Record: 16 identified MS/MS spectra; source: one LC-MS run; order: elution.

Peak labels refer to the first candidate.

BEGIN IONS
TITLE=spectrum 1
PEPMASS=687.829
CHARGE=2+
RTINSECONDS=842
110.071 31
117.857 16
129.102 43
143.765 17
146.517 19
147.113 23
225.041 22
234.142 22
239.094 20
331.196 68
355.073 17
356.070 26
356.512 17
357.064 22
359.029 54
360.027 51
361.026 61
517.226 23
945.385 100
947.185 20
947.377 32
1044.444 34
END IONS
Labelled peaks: {"147.113": "y1+", "234.142": "y2+", "331.196": "y3+", "945.385": "b9+", "1044.444": "b10+", "129.102": "y1-H2O+"}
Likeliest peptide: ASDRDGDLDVPSK
Estimated confidence: probable
Alternatives: none
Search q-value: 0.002
Order not fixed by the main ion series: A1-D9

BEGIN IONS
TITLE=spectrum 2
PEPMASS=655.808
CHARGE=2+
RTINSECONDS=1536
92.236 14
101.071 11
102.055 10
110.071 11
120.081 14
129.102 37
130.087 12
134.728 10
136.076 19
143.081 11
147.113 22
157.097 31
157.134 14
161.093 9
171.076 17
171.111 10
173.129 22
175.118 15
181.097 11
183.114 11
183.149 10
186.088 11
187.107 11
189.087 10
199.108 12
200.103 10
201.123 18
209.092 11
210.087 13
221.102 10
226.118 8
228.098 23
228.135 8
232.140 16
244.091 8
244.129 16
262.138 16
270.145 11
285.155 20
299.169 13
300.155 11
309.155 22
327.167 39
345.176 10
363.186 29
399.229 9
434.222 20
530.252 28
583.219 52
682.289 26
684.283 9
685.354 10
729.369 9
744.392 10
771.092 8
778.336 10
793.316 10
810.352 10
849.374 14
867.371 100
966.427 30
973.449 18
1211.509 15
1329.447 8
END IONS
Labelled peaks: {"147.113": "y1+", "262.138": "y2+", "363.186": "y3+", "434.222": "y4+", "583.219": "y5+", "682.289": "y6+", "810.352": "y7+", "867.371": "y8+", "966.427": "y9+", "157.097": "b2+", "244.129": "b3+", "345.176": "b4+", "130.087": "y1-NH3+", "793.316": "y7-NH3+", "226.118": "b3-H2O+", "327.167": "b4-H2O+", "129.102": "a2+", "161.093": "int(ST-CO)", "171.076": "int(ST-H2O)", "173.129": "int(TV-CO)", "183.114": "int(TV-H2O)", "186.088": "int(GQ)", "189.087": "int(ST)", "201.123": "int(TV)", "228.135": "int(QV)", "285.155": "int(VGQ)", "101.071": "imm Q"}
Likeliest peptide: VGSTVGQVC[+45.9877]ATDK
Estimated confidence: probable
Alternatives: none

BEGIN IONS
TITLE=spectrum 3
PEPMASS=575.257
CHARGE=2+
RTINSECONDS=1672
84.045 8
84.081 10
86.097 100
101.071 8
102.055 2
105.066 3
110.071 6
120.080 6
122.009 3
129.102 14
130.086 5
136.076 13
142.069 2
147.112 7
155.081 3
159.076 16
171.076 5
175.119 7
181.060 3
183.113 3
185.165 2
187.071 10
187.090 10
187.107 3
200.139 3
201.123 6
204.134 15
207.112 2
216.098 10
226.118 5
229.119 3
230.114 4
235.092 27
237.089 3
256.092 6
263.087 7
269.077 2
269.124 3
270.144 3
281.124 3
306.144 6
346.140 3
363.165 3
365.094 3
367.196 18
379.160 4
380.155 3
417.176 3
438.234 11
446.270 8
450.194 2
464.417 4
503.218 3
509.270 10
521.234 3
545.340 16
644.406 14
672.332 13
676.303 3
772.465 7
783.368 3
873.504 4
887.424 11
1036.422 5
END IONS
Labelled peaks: {"147.112": "y1+", "204.134": "y2+", "367.196": "y3+", "438.234": "y4+", "509.270": "y5+", "672.332": "y6+", "887.424": "y8+", "1036.422": "y9+", "263.087": "b2+", "129.102": "y1-H2O+", "130.086": "y1-NH3+", "187.107": "y2-NH3+", "783.368": "y7-NH3+", "235.092": "a2+", "216.098": "int(SQ)", "306.144": "int(YAA)", "363.165": "int(QYA)", "365.094": "int(C[+45.9877]SQ)", "379.160": "int(SQY)", "450.194": "int(SQYA)", "84.045": "imm Q-NH3", "84.081": "imm K-NH3", "86.097": "imm L/I", "101.071": "imm Q", "136.076": "imm Y"}
Likeliest peptide: IC[+45.9877]SQYAAYGK
Estimated confidence: probable
Alternatives: none

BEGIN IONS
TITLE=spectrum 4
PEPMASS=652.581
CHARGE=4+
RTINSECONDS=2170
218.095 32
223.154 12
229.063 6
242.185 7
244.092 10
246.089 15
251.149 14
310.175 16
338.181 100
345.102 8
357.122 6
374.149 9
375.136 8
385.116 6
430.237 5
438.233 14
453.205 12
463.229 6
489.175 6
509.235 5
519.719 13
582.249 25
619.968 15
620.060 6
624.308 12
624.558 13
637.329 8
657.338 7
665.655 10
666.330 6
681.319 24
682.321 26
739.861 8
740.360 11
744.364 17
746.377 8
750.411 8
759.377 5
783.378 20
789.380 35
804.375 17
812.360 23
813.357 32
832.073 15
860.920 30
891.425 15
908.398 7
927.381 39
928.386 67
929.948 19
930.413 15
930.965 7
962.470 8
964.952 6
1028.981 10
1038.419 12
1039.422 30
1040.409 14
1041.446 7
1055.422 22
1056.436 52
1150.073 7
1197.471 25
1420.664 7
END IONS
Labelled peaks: {"310.175": "y2+", "438.233": "y4+", "908.398": "y8+", "739.861": "y13++", "804.375": "y14++", "860.920": "y15++", "619.968": "y16+++", "665.655": "y17+++", "789.380": "y20+++", "832.073": "y21+++", "624.308": "y21++++", "242.185": "b2+", "750.411": "b6+", "624.558": "y21++++ isotope", "740.360": "y13++ isotope"}
Likeliest peptide: LKEELHHLETEALRPEEDGAYK
Estimated confidence: secure
Alternatives: none
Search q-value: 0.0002
Order not fixed by the main ion series: E3-L5, T10-R14, P15-D18, G19-A20, Y21-K22

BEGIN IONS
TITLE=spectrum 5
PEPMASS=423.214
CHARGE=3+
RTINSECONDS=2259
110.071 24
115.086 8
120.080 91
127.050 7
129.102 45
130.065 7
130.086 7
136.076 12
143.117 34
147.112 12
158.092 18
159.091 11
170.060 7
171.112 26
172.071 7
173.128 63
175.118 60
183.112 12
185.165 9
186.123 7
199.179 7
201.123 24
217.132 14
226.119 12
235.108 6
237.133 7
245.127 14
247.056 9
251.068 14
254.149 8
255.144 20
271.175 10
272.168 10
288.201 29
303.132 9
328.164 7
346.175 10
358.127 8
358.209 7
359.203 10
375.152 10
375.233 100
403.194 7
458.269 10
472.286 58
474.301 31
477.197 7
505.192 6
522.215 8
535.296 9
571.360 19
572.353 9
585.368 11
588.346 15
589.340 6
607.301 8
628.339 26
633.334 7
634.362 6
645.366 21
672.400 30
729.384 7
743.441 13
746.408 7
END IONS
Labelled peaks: {"175.118": "y1+", "288.201": "y2+", "375.233": "y3+", "474.301": "y4+", "588.346": "y5+", "645.366": "y6+", "746.408": "y7+", "375.152": "b3+", "522.215": "b4+", "158.092": "y1-NH3+", "271.175": "y2-NH3+", "358.209": "y3-NH3+", "628.339": "y6-NH3+", "729.384": "y7-NH3+", "358.127": "b3-NH3+", "505.192": "b4-NH3+", "303.132": "b5-H2O++", "172.071": "int(GN)", "173.128": "int(SI-CO)", "183.112": "int(SI-H2O)", "201.123": "int(SI)", "217.132": "int(PF-CO)", "245.127": "int(PF)", "247.056": "int(C[+45.9877]P)", "328.164": "int(PFT-H2O)", "346.175": "int(PFT)", "403.194": "int(PFTG)", "120.080": "imm F"}
Likeliest peptide: KC[+45.9877]PFTGNVSIR
Estimated confidence: probable
Alternatives: none

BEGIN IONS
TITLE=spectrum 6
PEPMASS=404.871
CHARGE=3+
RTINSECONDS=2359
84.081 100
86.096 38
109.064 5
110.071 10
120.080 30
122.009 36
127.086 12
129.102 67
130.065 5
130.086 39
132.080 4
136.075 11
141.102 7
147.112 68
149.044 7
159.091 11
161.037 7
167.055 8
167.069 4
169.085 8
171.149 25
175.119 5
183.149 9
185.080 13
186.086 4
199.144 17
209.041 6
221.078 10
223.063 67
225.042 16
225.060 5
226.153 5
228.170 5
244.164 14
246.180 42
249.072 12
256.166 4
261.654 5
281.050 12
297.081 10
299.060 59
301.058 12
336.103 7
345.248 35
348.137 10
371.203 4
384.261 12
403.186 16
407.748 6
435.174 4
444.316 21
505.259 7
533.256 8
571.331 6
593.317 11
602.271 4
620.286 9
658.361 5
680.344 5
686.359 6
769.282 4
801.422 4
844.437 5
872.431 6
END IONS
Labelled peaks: {"147.112": "y1+", "246.180": "y2+", "345.248": "y3+", "444.316": "y4+", "593.317": "y5+", "680.344": "y6+", "228.170": "b2+", "384.261": "b4+", "533.256": "b5+", "620.286": "b6+", "769.282": "b7+", "129.102": "y1-H2O+", "130.086": "y1-NH3+", "435.174": "y8-NH3++", "602.271": "b6-H2O+", "505.259": "a5+", "256.166": "int(VVG)", "336.103": "int(SC[+45.9877]V)", "348.137": "int(C[+45.9877]VV)", "84.081": "imm K-NH3"}
Likeliest peptide: KVVGC[+45.9877]SC[+45.9877]VVVK
Estimated confidence: probable
Alternatives: none

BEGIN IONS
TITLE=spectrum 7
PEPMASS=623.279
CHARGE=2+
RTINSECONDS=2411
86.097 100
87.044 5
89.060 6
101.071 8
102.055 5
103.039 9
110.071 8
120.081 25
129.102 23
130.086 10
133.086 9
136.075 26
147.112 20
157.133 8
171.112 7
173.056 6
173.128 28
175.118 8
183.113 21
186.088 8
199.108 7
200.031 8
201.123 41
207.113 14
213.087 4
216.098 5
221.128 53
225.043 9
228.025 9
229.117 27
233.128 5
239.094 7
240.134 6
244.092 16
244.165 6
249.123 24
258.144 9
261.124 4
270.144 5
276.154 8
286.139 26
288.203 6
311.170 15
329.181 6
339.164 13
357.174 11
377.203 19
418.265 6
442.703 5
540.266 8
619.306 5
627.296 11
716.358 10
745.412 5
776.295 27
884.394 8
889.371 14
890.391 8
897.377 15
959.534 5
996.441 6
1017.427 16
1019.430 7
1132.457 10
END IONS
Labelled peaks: {"147.112": "y1+", "276.154": "y2+", "377.203": "y3+", "540.266": "y4+", "627.296": "y5+", "776.295": "y6+", "889.371": "y7+", "1017.427": "y9+", "1132.457": "y10+", "229.117": "b2+", "286.139": "b3+", "357.174": "b4+", "129.102": "y1-H2O+", "130.086": "y1-NH3+", "339.164": "b4-H2O+", "201.123": "a2+", "258.144": "a3+", "329.181": "a4+", "173.056": "int(DG)", "244.092": "int(DGA)", "86.097": "imm L/I", "102.055": "imm E", "136.075": "imm Y"}
Likeliest peptide: LDGALC[+45.9877]SYTEK
Estimated confidence: probable
Alternatives: none

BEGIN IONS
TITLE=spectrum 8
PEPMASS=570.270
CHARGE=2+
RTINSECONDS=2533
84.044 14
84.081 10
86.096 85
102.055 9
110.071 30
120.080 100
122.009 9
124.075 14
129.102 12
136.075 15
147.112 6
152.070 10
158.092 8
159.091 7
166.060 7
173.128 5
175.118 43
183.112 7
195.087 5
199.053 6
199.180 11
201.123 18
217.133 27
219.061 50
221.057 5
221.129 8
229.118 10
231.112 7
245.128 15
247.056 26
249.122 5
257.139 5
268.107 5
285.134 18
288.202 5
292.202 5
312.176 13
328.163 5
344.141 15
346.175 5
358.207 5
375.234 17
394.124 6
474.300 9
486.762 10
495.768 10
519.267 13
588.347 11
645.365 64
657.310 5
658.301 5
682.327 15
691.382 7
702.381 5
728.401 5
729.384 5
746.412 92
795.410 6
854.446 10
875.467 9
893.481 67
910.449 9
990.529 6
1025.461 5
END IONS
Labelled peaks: {"175.118": "y1+", "288.202": "y2+", "375.234": "y3+", "474.300": "y4+", "588.347": "y5+", "645.365": "y6+", "746.412": "y7+", "893.481": "y8+", "990.529": "y9+", "495.768": "y9++", "247.056": "b2+", "394.124": "b3+", "158.092": "y1-NH3+", "358.207": "y3-NH3+", "728.401": "y7-H2O+", "729.384": "y7-NH3+", "875.467": "y8-H2O+", "486.762": "y9-H2O++", "122.009": "a1+", "219.061": "a2+", "173.128": "int(SI-CO)", "183.112": "int(SI-H2O)", "201.123": "int(SI)", "217.133": "int(PF-CO)", "221.129": "int(FT-CO)", "231.112": "int(FT-H2O)", "245.128": "int(PF)", "249.122": "int(FT)", "328.163": "int(PFT-H2O)", "346.175": "int(PFT)", "86.096": "imm L/I", "120.080": "imm F"}
Likeliest peptide: C[+45.9877]PFTGNVSIR
Estimated confidence: probable
Alternatives: none

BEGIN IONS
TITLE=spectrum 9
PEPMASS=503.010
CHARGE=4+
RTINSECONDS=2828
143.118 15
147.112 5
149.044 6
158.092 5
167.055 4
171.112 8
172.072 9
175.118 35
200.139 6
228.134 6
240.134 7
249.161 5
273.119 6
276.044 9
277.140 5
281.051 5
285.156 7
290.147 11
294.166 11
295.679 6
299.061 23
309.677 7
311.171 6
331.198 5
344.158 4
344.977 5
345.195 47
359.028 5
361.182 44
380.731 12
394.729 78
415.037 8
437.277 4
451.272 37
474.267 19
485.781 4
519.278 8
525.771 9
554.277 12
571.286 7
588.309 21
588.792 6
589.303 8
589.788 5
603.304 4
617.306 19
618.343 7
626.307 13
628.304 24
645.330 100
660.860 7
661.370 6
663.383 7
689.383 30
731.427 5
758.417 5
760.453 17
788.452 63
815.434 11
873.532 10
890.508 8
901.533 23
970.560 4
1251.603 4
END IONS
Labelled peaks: {"175.118": "y1+", "290.147": "y2+", "361.182": "y3+", "474.267": "y4+", "588.309": "y5+", "645.330": "y6+", "758.417": "y7+", "815.434": "y8+", "294.166": "b2+", "519.278": "b4+", "618.343": "b5+", "309.677": "b5++", "689.383": "b6+", "345.195": "b6++", "788.452": "b7+", "394.729": "b7++", "901.533": "b8+", "451.272": "b8++", "525.771": "b9++", "554.277": "b10++", "1251.603": "b12+", "626.307": "b12++", "158.092": "y1-NH3+", "273.119": "y2-NH3+", "344.158": "y3-NH3+", "571.286": "y5-NH3+", "628.304": "y6-NH3+", "277.140": "b2-NH3+", "588.792": "b11-H2O++", "617.306": "b12-H2O++", "760.453": "a7+", "143.118": "int(VA-CO)", "171.112": "int(VA)", "172.072": "int(GN)", "200.139": "int(QV-CO)", "228.134": "int(QV)", "285.156": "int(LGN)"}
Likeliest peptide: HRPQVAVIC[+45.9877]GSGLGNLADR
Estimated confidence: probable
Alternatives: none

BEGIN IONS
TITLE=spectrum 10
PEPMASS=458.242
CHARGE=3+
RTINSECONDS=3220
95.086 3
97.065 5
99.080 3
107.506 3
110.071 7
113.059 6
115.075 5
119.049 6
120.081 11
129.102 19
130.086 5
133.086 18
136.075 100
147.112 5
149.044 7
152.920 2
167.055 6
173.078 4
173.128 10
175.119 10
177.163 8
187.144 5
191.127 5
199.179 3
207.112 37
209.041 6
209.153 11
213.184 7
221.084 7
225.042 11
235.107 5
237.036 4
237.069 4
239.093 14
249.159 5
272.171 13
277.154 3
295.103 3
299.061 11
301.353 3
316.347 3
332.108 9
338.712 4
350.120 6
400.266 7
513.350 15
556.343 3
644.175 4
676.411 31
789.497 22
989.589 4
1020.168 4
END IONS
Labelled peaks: {"175.119": "y1+", "272.171": "y2+", "400.266": "y3+", "513.350": "y4+", "676.411": "y5+", "338.712": "y5++", "789.497": "y6+", "235.107": "b2+", "207.112": "a2+", "209.041": "int(C[+45.9877]S-CO)", "237.036": "int(C[+45.9877]S)", "249.159": "int(LY-CO)", "277.154": "int(LY)", "332.108": "int(C[+45.9877]SI-H2O)", "350.120": "int(C[+45.9877]SI)", "136.075": "imm Y"}
Likeliest peptide: AYC[+45.9877]SILYLKPR
Estimated confidence: probable
Alternatives: none

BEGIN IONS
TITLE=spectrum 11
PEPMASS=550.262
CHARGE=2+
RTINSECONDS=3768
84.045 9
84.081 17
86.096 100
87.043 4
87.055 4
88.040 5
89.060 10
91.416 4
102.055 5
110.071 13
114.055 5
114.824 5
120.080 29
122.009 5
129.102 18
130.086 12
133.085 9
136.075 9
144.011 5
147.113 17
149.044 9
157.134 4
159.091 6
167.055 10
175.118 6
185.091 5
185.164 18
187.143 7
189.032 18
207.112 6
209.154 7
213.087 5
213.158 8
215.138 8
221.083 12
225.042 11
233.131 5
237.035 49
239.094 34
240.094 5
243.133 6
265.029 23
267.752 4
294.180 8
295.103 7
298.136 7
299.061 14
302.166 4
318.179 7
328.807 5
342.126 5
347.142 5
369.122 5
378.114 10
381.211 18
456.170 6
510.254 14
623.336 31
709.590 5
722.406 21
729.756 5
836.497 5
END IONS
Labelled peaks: {"147.113": "y1+", "294.180": "y2+", "381.211": "y3+", "510.254": "y4+", "623.336": "y5+", "722.406": "y6+", "265.029": "b2+", "378.114": "b3+", "129.102": "y1-H2O+", "130.086": "y1-NH3+", "88.040": "a1+", "237.035": "a2+", "185.164": "int(LV-CO)", "213.158": "int(LV)", "215.138": "int(LE-CO)", "243.133": "int(LE)", "84.045": "imm E-H2O", "84.081": "imm K-NH3", "86.096": "imm L/I", "102.055": "imm E", "120.080": "imm F"}
Likeliest peptide: DC[+45.9877]LVLESFK
Estimated confidence: probable
Alternatives: none

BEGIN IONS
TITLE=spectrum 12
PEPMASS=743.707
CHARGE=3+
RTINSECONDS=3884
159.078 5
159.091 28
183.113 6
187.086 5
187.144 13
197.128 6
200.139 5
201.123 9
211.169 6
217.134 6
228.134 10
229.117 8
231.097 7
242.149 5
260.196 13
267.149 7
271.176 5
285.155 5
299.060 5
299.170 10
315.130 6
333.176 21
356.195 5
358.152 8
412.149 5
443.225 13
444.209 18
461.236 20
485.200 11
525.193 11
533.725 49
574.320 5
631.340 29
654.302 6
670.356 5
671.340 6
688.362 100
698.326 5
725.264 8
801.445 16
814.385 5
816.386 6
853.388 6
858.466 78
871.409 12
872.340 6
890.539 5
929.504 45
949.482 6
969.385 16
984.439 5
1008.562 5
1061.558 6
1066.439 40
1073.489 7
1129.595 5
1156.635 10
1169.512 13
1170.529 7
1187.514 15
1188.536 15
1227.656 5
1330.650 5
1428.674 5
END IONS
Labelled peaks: {"333.176": "y3+", "461.236": "y4+", "574.320": "y5+", "631.340": "y6+", "688.362": "y7+", "801.445": "y8+", "858.466": "y9+", "929.504": "y10+", "1156.635": "y13+", "1227.656": "y14+", "358.152": "b4+", "814.385": "b10+", "871.409": "b11+", "1073.489": "b13+", "1187.514": "b15+", "1428.674": "b18+", "443.225": "y4-H2O+", "444.209": "y4-NH3+", "670.356": "y7-H2O+", "671.340": "y7-NH3+", "654.302": "b8-H2O+", "853.388": "b11-H2O+", "984.439": "b12-H2O+", "1169.512": "b15-H2O+", "228.134": "int(GGL)", "242.149": "int(IQ)", "285.155": "int(GIGG)", "299.170": "int(GIQ)", "315.130": "int(QGE)", "356.195": "int(GGIQ)", "159.091": "imm W"}
Likeliest peptide: GGWGSGGLAAGMAGGLAGIGGIQGEK
Estimated confidence: secure
Alternatives: none
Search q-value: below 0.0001
Order not fixed by the main ion series: G1-G4, S5-A10, G24-K26

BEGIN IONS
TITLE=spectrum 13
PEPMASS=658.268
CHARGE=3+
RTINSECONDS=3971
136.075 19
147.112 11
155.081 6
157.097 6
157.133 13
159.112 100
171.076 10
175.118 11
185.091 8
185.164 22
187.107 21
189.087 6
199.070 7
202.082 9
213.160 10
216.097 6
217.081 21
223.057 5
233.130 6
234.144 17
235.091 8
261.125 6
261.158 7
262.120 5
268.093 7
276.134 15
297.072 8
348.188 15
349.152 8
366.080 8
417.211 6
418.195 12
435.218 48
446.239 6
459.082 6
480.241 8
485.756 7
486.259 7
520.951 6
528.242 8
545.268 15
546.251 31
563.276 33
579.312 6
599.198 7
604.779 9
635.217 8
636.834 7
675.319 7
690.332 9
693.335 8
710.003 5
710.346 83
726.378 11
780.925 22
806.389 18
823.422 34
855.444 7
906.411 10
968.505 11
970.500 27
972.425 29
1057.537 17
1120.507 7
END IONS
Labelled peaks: {"147.112": "y1+", "234.144": "y2+", "348.188": "y3+", "435.218": "y4+", "563.276": "y5+", "710.346": "y6+", "823.422": "y7+", "972.425": "y8+", "187.107": "b2+", "417.211": "y4-H2O+", "418.195": "y4-NH3+", "545.268": "y5-H2O+", "546.251": "y5-NH3+", "635.217": "b6-H2O+", "159.112": "a2+", "171.076": "int(TS-H2O)", "189.087": "int(TS)", "199.070": "int(TD-H2O)", "202.082": "int(SN)", "216.097": "int(QS)", "217.081": "int(TD)", "261.158": "int(LF)", "262.120": "int(NF)", "276.134": "int(FQ)", "297.072": "int(FC[+45.9877])", "349.152": "int(SNF)", "366.080": "int(TDC[+45.9877])"}
Likeliest peptide: SVTDC[+45.9877]TSNFC[+45.9877]LFQSNSK
Estimated confidence: probable
Alternatives: none

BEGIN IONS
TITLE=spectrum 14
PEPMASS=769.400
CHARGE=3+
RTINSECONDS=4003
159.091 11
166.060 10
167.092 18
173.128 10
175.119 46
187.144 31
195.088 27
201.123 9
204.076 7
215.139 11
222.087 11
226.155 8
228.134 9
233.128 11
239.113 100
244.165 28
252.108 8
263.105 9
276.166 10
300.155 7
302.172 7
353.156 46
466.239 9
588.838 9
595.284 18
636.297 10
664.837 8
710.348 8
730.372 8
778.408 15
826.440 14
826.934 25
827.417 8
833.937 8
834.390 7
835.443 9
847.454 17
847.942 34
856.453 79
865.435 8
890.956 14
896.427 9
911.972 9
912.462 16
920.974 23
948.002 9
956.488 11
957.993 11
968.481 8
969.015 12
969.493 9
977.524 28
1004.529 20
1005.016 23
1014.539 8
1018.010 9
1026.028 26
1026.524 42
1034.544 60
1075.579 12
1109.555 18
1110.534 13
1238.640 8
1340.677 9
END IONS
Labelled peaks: {"175.119": "y1+", "244.165": "y3++", "856.453": "y13++", "920.974": "y14++", "977.524": "y15++", "1034.544": "y16++", "239.113": "b2+", "353.156": "b3+", "466.239": "b4+", "595.284": "b5+", "847.454": "y13-H2O++", "847.942": "y13-NH3++", "911.972": "y14-H2O++", "912.462": "y14-NH3++", "969.015": "y15-NH3++", "1026.028": "y16-NH3++", "228.134": "int(NL)", "252.108": "int(HN)", "1026.524": "y16-NH3++ isotope"}
Likeliest peptide: THNLEPYFESFINNLRRR
Estimated confidence: probable
Alternatives: none
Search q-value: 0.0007
Order not fixed by the main ion series: T1-H2, P6-L15

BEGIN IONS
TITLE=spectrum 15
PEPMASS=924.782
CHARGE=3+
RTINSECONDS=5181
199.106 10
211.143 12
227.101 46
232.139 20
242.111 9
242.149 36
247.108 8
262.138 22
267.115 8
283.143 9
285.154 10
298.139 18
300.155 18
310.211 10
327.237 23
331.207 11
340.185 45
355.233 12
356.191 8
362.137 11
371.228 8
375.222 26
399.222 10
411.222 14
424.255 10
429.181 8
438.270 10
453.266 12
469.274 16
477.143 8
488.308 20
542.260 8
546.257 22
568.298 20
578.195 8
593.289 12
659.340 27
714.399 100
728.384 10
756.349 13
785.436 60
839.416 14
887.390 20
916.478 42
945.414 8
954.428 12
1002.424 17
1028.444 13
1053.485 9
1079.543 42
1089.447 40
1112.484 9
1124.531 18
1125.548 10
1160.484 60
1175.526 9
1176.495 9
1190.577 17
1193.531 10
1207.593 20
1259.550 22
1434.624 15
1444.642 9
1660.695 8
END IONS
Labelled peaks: {"262.138": "y2+", "375.222": "y3+", "488.308": "y4+", "714.399": "y6+", "785.436": "y7+", "916.478": "y8+", "1079.543": "y9+", "1207.593": "y10+", "242.149": "b3+", "355.233": "b4+", "469.274": "b5+", "945.414": "b9+", "1193.531": "b11+", "1190.577": "y10-NH3+", "1028.444": "b10-H2O+", "1175.526": "b11-H2O+", "1176.495": "b11-NH3+", "1434.624": "b14-H2O+", "327.237": "a4+", "285.154": "int(GIN)", "298.139": "int(APE)", "340.185": "int(PEI)", "356.191": "int(AGIN)", "411.222": "int(APEI)", "429.181": "int(MAPE)", "453.266": "int(PEII)", "477.143": "int(PC[+45.9877]TE)", "568.298": "int(PEIID)", "578.195": "int(PC[+45.9877]TET)"}
Likeliest peptide: LAGINPC[+45.9877]TETFTGTLQYMAPEIIDK
Estimated confidence: probable
Alternatives: none

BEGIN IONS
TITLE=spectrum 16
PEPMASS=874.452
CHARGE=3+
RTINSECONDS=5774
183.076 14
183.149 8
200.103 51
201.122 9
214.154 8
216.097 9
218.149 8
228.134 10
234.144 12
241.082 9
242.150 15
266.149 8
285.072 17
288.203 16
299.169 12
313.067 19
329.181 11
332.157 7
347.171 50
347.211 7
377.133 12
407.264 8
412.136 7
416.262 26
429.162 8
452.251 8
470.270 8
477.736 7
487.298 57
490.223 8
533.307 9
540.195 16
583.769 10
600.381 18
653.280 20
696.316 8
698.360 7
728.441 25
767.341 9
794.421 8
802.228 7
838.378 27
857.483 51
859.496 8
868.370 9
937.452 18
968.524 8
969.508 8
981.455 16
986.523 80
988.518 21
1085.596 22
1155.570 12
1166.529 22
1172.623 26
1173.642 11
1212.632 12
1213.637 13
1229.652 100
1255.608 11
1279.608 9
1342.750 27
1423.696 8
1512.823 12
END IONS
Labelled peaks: {"288.203": "y2+", "416.262": "y3+", "487.298": "y4+", "600.381": "y5+", "728.441": "y6+", "857.483": "y7+", "986.523": "y8+", "1085.596": "y9+", "1172.623": "y10+", "1229.652": "y11+", "1512.823": "y14+", "313.067": "b2+", "412.136": "b3+", "540.195": "b4+", "653.280": "b5+", "868.370": "b7+", "981.455": "b8+", "1166.529": "b10+", "1279.608": "b11+", "470.270": "y4-NH3+", "968.524": "y8-H2O+", "969.508": "y8-NH3+", "1212.632": "y11-NH3+", "285.072": "a2+", "200.103": "int(AQ)", "201.122": "int(LS)", "214.154": "int(QL-CO)", "216.097": "int(SQ)", "228.134": "int(VQ)", "242.150": "int(QL)", "299.169": "int(IQG)", "329.181": "int(QLS)", "377.133": "int(C[+45.9877]VQ)", "1213.637": "y11-NH3+ isotope"}
Likeliest peptide: YC[+45.9877]VQLSQIQGLIGSVEEQLAQLR
Estimated confidence: probable
Alternatives: none

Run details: In terms of species, the sample is from Canis lupus familiaris. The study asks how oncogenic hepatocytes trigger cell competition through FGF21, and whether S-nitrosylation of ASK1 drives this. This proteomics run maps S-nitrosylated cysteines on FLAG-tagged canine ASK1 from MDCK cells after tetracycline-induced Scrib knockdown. The sample: strain: MDCK; material: cells; genotype: FLAG-tagged ASK1 stable expression with tetracycline-inducible Scrib shRNA; extract: biotin switch, anti-FLAG immunoprecipitation of ASK1, trypsin digest. Protease used: trypsin. Instrument for these spectra: Q Exactive.